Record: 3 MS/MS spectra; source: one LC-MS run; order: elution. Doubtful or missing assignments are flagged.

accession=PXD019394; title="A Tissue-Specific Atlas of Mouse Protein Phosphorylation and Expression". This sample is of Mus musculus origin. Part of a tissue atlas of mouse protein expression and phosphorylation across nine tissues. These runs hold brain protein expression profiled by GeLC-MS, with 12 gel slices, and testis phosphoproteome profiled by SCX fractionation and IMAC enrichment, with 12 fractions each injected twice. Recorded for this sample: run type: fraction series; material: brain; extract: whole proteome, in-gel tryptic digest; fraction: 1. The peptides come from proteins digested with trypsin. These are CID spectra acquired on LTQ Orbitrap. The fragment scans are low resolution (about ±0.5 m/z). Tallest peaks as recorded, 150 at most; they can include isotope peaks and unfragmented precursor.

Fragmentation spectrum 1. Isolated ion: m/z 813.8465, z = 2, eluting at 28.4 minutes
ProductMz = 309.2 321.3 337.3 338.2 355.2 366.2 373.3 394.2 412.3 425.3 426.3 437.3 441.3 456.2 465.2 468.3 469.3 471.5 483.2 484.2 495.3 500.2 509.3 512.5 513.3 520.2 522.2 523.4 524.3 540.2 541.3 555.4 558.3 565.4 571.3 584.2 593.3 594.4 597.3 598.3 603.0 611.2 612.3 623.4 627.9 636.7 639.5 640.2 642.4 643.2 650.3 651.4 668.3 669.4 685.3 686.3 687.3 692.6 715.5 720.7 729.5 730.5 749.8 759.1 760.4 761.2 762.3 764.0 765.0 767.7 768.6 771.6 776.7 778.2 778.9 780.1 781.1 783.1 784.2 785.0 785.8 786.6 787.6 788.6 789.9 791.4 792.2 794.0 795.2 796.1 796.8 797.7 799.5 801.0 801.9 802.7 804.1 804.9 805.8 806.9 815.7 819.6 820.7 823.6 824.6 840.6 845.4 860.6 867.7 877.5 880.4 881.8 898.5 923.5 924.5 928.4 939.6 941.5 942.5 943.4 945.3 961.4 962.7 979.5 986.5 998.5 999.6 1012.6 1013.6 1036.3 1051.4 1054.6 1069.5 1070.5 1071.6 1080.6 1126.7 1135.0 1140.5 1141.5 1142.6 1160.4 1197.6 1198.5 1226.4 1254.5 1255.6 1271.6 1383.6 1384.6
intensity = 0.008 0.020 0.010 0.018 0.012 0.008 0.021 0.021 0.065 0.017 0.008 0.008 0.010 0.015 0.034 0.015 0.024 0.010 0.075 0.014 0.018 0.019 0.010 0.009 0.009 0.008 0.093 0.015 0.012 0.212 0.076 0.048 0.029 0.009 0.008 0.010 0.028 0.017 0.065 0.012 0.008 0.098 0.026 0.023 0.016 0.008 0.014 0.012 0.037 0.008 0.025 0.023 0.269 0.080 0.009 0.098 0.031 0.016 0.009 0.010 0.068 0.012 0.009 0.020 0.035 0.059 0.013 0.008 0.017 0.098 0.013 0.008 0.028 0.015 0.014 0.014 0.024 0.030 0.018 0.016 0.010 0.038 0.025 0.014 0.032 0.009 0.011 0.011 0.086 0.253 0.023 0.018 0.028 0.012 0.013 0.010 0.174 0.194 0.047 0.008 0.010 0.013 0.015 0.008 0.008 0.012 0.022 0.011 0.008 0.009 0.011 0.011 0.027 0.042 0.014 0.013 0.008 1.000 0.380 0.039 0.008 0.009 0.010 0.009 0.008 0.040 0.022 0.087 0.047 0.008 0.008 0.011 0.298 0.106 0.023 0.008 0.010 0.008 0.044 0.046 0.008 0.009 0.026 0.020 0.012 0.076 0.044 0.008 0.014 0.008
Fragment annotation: y9 (941.5), y9 M+1 (942.5), y11 (1069.5), b8-H2O (668.3), b6-H2O (540.2), precursor-H2O++ (804.9), y11 M+1 (1070.5), b8 (686.3), y10 (1012.6), b8-H2O M+1 (669.4), y14 (1254.5), b6-H2O M+1 (541.3), y7 (729.5), b7-H2O (597.3), b4-H2O (412.3), y5 (555.4), y10 M+1 (1013.6), b13-H2O (1141.5), y12 (1140.5), y14 M+1 (1255.6), y9-H2O (923.5), y6 (642.4), b8 M+1 (687.3), b6 (558.3), b10 (898.5), y13 (1197.6), b5-H2O (469.3), b3 (373.3), y3 (321.3), y13 M+1 (1198.5), y9-H2O M+1 (924.5), y7 M+1 (730.5), b7-H2O M+1 (598.3), b13-H2O M+1 (1142.6), y6 M+1 (643.2)
Candidate: E(cam)GEGGAGAPDSSSFSSK [low, 55%]; else EGE(cam)GGAGAPDSSSFSSK [very low, 10%]; else (cam)-EGEGGAGAPDSSSFSSK [very low, 5%]; else anything else [very low, 30%]
The peaks do not settle the modification site.

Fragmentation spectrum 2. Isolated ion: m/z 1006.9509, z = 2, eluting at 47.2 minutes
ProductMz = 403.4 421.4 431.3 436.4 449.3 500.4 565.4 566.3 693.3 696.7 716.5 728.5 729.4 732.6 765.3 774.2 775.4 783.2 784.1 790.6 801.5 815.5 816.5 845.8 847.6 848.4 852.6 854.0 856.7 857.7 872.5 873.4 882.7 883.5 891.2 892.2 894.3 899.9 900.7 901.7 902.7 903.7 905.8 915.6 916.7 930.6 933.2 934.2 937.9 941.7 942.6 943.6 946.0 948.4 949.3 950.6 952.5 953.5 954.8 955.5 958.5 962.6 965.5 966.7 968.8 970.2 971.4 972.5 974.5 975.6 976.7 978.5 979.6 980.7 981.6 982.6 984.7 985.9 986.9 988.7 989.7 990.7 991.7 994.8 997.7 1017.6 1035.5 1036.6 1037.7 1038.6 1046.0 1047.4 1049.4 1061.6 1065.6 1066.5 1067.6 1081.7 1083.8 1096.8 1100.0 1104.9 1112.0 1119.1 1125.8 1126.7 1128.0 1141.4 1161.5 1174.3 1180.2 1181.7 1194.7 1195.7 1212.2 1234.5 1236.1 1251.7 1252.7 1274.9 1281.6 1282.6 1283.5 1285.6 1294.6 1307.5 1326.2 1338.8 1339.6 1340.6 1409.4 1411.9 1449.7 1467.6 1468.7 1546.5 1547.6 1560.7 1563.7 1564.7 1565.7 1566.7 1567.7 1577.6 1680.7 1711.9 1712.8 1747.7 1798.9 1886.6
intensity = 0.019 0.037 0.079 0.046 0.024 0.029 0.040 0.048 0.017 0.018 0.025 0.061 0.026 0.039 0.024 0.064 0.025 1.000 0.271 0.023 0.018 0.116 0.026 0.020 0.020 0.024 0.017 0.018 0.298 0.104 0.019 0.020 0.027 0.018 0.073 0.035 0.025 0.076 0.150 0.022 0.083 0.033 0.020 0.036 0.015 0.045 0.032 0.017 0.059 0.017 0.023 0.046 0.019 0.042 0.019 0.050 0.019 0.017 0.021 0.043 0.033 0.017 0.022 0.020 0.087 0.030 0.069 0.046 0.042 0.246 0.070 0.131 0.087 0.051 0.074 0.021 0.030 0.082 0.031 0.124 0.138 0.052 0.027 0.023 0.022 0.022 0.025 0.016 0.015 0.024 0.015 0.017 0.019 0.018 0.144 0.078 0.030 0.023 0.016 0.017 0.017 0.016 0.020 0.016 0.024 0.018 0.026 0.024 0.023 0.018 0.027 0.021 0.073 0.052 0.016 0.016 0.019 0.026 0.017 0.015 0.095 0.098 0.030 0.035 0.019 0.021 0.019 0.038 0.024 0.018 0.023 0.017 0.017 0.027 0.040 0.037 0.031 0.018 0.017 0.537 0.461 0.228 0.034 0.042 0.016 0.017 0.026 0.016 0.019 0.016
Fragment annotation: y13++ (783.2), y13 (1564.7), y13 M+1 (1565.7), y14++ (856.7), y9 (1065.6), y8 (978.5), y7 (815.5), y11 (1281.6), y8 M+1 (979.6), b4-H2O (431.3), y9 M+1 (1066.5), y10 (1194.7), y6 (728.5), y10 M+1 (1195.7), y4 (436.4), b8-H2O (930.6), b8 (948.4), b13 (1577.6), y5 (565.4), b6 (732.6), a4 (421.4), b11 (1285.6), y12 (1467.6), y7 M+1 (816.5), y6 M+1 (729.4), b9 (1035.5), b4 (449.3), b9-H2O (1017.6), b8 M+1 (949.3), b9 M+1 (1036.6)
Candidate: ITSFPE(cam)SESYSYETSTK [medium, 70%]; else anything else [very low, 30%]

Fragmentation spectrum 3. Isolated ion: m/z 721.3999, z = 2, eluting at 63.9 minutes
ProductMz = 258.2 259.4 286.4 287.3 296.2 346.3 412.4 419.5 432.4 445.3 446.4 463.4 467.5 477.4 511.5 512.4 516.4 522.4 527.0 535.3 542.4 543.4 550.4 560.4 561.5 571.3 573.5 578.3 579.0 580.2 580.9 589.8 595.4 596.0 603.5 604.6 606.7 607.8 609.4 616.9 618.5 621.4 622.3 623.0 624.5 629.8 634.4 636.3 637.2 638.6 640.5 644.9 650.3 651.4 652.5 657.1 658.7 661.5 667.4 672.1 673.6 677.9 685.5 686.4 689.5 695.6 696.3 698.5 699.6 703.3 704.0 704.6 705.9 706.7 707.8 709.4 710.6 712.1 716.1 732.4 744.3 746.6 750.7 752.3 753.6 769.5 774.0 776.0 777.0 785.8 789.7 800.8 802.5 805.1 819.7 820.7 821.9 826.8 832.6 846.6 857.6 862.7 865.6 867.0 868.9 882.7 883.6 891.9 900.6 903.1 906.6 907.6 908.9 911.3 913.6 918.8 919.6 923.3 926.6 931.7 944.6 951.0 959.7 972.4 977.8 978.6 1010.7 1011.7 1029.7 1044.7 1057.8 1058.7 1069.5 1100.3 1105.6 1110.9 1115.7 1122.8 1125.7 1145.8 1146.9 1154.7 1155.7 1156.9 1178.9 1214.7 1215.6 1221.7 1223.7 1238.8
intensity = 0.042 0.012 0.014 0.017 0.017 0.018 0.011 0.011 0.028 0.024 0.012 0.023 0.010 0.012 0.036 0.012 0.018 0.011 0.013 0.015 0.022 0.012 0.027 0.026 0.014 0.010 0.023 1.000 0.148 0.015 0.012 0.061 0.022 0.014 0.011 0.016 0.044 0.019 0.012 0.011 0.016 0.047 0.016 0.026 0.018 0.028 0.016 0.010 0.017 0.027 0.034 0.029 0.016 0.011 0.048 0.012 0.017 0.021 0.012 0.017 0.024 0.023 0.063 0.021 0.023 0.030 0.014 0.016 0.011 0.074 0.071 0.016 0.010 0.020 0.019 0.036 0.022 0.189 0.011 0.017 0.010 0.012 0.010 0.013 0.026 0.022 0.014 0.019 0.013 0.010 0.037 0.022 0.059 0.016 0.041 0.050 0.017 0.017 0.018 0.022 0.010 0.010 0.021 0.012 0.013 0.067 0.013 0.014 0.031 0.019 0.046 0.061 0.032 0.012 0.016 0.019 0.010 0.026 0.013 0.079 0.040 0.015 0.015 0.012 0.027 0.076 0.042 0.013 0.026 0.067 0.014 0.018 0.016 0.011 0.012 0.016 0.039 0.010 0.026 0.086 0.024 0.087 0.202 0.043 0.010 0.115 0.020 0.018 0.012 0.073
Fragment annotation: none made
Candidate: no peptide assigned